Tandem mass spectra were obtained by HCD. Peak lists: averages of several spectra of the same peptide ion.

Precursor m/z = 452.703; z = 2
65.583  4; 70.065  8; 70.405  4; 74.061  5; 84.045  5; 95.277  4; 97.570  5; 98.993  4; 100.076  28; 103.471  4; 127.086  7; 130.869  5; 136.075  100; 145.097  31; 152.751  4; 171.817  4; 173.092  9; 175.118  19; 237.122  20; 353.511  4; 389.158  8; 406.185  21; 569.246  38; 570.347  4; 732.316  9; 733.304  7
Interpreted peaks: 175.118: y1+ +R; 406.185: y3+ +C(+57.02)A; 569.246: y4+ +Y; 732.316: y5+ +Y; 173.092: b2+ +AT; 389.158: y3-NH3+; 145.097: a2+; 74.061: imm. T; 136.075: imm. Y
Peptide: ATYYC(+57.02)AR
Confidence in the match: almost certain, 99%
PTMs: carbamidomethylation on C5; Chemical formula: C39H57N11O12S; Explained intensity: 66%; Bonds covered: 4 of 6